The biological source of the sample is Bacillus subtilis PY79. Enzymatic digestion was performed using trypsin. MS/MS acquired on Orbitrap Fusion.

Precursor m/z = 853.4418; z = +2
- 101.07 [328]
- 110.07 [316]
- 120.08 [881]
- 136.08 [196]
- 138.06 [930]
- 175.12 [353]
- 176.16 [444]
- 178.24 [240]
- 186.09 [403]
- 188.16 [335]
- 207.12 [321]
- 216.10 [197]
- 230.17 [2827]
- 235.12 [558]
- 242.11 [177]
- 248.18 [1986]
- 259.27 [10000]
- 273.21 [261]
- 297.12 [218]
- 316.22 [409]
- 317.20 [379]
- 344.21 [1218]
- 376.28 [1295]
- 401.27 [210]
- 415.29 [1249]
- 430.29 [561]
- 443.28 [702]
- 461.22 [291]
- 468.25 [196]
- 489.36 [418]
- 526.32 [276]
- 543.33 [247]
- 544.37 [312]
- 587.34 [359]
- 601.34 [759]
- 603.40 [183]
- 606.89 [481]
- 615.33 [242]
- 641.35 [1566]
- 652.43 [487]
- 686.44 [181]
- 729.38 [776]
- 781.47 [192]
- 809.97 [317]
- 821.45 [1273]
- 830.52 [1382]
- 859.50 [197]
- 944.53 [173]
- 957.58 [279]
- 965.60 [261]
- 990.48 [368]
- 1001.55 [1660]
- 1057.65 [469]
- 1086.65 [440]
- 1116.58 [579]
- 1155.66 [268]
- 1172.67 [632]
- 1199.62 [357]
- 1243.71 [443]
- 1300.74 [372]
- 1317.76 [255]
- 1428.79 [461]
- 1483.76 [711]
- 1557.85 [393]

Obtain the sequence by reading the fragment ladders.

The 2+ precursor ion, m/z 853.4418, has neutral mass 1704.869 Da.

y series, C-terminal residue first, counted from water plus a proton (19.018):
y1 376.28: +357.26 = K(+229.16)
y2 489.36: +113.08 = L/I
y3 652.43: +163.07 = Y
y4 781.47: +129.04 = E
y5 944.53: +163.06 = Y
y6 1001.55: +57.02 = G
y7 1116.58: +115.03 = D
From: last y ion; to: whole peptide (MH+); difference: 589.30 = a gap of unknown composition

b series read N-terminus first; origin at a proton (1.007):
b1 344.21: +343.20 = N with the terminal +229.16
b2 443.28: +99.07 = V

Between the cleavages of b 443.28 and y 1116.58, by the precursor mass: 147.02 = M(+15.99)

(+229.16)-NVM(+15.99)DGYEYLK(+229.16), calculated mass 1704.880 Da, is the peptide that was matched. These steps cannot tell L from I.

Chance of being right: 90%
Peak labels: 136.08 -> Y immonium, 230.17 -> tag ion, 316.22 -> a_1, 344.21 -> b_1, 376.28 -> y_1, 415.29 -> a_2, 443.28 -> b_2, 489.36 -> y_2, 526.32 -> b_3-CH4SO, 641.35 -> b_4-CH4SO, 652.43 -> y_3, 781.47 -> y_4, 821.45 -> precursor-CH4SO++, 944.53 -> y_5, 990.48 -> b_7-CH4SO, 1001.55 -> y_6, 1116.58 -> y_7, 1199.62 -> y_8-CH4SO